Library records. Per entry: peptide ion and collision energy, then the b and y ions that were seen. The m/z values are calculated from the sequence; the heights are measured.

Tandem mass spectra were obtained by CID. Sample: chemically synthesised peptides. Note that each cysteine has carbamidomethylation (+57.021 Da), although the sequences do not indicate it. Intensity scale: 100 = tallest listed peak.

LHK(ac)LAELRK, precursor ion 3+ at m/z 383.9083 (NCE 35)
126.079 1 b2 2+
147.113 2 y1
208.653 10 y3 2+
251.150 28 b2
273.174 2 y4 2+
303.214 7 y2
308.692 6 y5 2+
365.235 6 y6 2+
367.713 3 b6 2+
416.298 16 y3
421.256 9 b3
450.287 100 y7 2+
502.306 10 b8 2+
518.817 76 y8 2+
534.340 10 b4
545.341 19 y4
605.377 6 b5
616.378 9 y5
729.462 2 y6
734.420 5 b6

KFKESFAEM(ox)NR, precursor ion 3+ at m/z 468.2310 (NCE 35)
175.119 2 y1
276.171 5 b2
283.124 2 y4 2+
289.162 7 y2
318.642 5 y5 2+
392.176 4 y6 2+
404.266 2 b3
419.727 7 b7 2+
436.197 34 y3
484.248 6 b8 2+
533.308 3 b4
564.261 6 y9 2+
565.240 39 y4
614.787 3 b10 2+
620.340 7 b5
636.277 31 y5
637.795 100 y10 2+
767.409 3 b6
783.345 2 y6
838.446 2 b7
870.377 2 y7
999.420 3 y8

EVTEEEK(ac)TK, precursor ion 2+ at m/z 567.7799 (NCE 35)
229.118 12 b2
248.160 17 y2
330.166 3 b3
403.201 4 y6 2+
418.266 32 y3
453.724 100 y7 2+
459.209 4 b4
503.259 2 y8 2+
547.309 51 y4
588.251 3 b5
676.351 76 y5
717.294 3 b6
805.394 37 y6
887.399 4 b7
906.441 55 y7
988.447 5 b8

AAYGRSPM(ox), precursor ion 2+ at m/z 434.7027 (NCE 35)
143.081 5 b2
263.106 3 y2
306.145 7 b3
350.138 2 y3
363.666 100 y6 2+
399.184 8 y7 2+
506.239 2 y4
519.267 2 b5
563.261 23 y5
606.299 3 b6
726.324 24 y6

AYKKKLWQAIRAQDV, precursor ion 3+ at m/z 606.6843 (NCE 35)
233.113 3 y2
235.108 3 b2
363.203 6 b3
386.719 1 y7 2+
432.209 3 y4
450.749 6 y8 2+
459.782 11 b7 2+
491.298 3 b4
523.811 28 b8 2+
543.788 7 y9 2+
559.329 13 b9 2+
588.310 30 y5
615.872 2 b10 2+
619.393 2 b5
664.378 18 y11 2+
693.922 10 b11 2+
701.394 26 y6
728.425 80 y12 2+
729.441 15 b12 2+
732.477 6 b6
772.431 53 y7
792.473 100 y13 2+
793.470 26 b13 2+
850.983 30 b14 2+
874.004 3 y14 2+
900.490 18 y8
918.556 3 b7
1086.569 5 y9
1199.653 2 y10

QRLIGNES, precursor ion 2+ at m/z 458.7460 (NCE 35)
235.092 6 y2
285.167 6 b2
341.703 4 b6 2+
349.135 2 y3
394.717 2 y7 2+
398.251 12 b3
406.157 100 y4
511.335 38 b4
519.241 6 y5
568.357 4 b5
632.325 8 y6
682.399 10 b6
811.442 4 b7

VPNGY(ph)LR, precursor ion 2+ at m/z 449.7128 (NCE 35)
197.128 3 b2
288.203 1 y2
351.652 4 y5 2+
400.179 100 y6 2+
588.254 5 y4
702.297 14 y5
799.350 3 y6